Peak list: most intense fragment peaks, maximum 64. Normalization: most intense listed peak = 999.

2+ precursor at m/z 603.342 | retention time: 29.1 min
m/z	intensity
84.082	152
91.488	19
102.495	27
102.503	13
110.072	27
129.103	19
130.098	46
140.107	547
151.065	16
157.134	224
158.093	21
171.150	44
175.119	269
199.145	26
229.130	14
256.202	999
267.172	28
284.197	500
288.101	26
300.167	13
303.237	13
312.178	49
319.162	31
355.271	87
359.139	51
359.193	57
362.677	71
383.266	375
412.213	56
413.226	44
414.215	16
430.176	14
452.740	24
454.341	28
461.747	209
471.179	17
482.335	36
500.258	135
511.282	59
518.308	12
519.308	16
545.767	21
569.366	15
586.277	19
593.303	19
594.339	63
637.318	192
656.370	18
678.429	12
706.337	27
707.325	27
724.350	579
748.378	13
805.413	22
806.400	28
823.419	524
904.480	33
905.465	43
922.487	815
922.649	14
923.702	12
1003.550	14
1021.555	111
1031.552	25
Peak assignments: 175.12 is y(1), 312.18 is y(2), 413.23 is y(3), 500.26 is y(4), 637.32 is y(5), 319.16 is y(5) 2+, 724.35 is y(6), 362.68 is y(6) 2+, 823.42 is y(7), 412.21 is y(7) 2+, 922.49 is y(8), 461.75 is y(8) 2+, 1021.56 is y(9), 511.28 is y(9) 2+, 284.20 is b(2), 383.27 is b(3), 482.34 is b(4), 569.37 is b(5), 158.09 is y(1)-NH3, 706.34 is y(6)-H2O, 707.33 is y(6)-NH3, 805.41 is y(7)-H2O, 904.48 is y(8)-H2O, 905.47 is y(8)-NH3, 452.74 is y(8)-H2O 2+, 1003.55 is y(9)-H2O, 267.17 is b(2)-NH3, 157.13 is a(1), 256.20 is a(2), 355.27 is a(3), 454.34 is a(4), 594.34 is precursor-H2O 2+, 171.15 is internal-VV-CO, 199.15 is internal-VV, 110.07 is imm(H)
Likeliest peptide: K[Propionyl]VVVSHSTHR 85%
Molecular formula: C52H88N18O15; Calculated monoisotopic mass: 1204.6677 Da; Share of listed intensity explained: 82%; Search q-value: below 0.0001

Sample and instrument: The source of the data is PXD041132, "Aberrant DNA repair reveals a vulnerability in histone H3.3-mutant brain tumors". Organism: Homo sapiens. Sample details: strain: U2OS; material: cells (histone gel bands from total extract). Enzyme used for proteolysis: trypsin. Acquisition: HCD on Q Exactive HF.